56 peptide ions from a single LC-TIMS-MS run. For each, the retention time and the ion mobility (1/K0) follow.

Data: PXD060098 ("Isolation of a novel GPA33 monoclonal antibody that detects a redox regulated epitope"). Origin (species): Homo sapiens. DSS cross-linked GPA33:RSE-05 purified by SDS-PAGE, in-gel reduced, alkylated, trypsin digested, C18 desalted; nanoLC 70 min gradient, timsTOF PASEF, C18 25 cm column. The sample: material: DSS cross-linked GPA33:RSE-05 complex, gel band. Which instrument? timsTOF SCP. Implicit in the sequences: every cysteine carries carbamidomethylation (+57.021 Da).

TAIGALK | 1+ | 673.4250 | 25.5 min | 1.240
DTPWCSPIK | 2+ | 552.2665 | 40.9 min | 0.885
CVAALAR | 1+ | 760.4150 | 23.0 min | 1.296
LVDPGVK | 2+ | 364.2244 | 23.1 min | 0.737
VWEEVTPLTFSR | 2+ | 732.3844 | 57.8 min | 0.997
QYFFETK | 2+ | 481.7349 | 38.7 min | 0.853
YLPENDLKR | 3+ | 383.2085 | 25.8 min | 0.725
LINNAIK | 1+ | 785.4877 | 25.2 min | 1.337
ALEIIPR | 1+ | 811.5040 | 41.4 min | 1.354
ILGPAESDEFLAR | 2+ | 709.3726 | 49.0 min | 0.978
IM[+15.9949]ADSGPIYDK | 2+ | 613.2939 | 29.1 min | 0.902
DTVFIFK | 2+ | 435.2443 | 51.9 min | 0.779
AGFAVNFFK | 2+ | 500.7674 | 58.5 min | 0.823
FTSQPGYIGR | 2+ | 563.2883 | 29.7 min | 0.875
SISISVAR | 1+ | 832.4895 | 33.6 min | 1.369
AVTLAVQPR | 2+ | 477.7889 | 33.1 min | 0.831
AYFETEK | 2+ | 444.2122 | 24.4 min | 0.797
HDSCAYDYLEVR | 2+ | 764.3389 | 39.1 min | 1.024
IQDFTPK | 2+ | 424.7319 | 26.2 min | 0.772
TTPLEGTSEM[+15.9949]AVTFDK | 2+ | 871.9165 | 41.2 min | 1.064
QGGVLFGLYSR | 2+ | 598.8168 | 54.9 min | 0.894
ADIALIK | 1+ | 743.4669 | 37.1 min | 1.298
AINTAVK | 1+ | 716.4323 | 17.4 min | 1.241
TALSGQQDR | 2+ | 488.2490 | 13.1 min | 0.806
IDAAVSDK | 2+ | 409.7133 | 17.7 min | 0.756
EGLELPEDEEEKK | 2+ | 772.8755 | 32.8 min | 1.018
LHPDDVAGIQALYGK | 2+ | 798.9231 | 46.9 min | 1.026
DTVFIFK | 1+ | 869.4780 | 52.0 min | 1.366
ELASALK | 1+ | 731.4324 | 25.4 min | 1.265
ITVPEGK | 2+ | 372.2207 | 23.4 min | 0.735
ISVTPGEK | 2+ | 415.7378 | 22.1 min | 0.749
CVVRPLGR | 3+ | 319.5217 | 24.2 min | 0.719
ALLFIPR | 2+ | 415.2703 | 54.5 min | 0.775
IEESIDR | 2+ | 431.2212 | 20.3 min | 0.771
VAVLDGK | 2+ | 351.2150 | 24.3 min | 0.754
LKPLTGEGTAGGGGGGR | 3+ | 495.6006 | 22.5 min | 0.793
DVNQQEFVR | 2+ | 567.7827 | 28.7 min | 0.858
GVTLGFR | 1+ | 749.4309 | 37.8 min | 1.309
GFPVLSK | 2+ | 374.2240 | 38.4 min | 0.727
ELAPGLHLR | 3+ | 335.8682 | 36.9 min | 0.724
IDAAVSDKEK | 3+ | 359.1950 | 16.0 min | 0.712
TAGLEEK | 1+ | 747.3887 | 14.1 min | 1.235
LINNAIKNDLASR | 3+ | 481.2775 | 34.4 min | 0.796
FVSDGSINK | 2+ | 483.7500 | 23.4 min | 0.817
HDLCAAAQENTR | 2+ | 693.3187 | 18.3 min | 0.942
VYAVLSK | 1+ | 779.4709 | 29.2 min | 1.325
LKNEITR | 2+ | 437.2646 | 15.3 min | 0.802
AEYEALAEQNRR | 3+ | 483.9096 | 25.1 min | 0.797
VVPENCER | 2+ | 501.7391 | 14.5 min | 0.844
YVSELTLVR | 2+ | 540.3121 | 44.3 min | 0.865
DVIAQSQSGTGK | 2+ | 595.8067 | 18.4 min | 0.888
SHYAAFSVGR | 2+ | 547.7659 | 29.4 min | 0.869
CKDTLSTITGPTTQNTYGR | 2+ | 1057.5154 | 35.2 min | 1.182
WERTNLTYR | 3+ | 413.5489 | 29.8 min | 0.765
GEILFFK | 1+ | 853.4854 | 56.4 min | 1.360
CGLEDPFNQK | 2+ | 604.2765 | 40.4 min | 0.911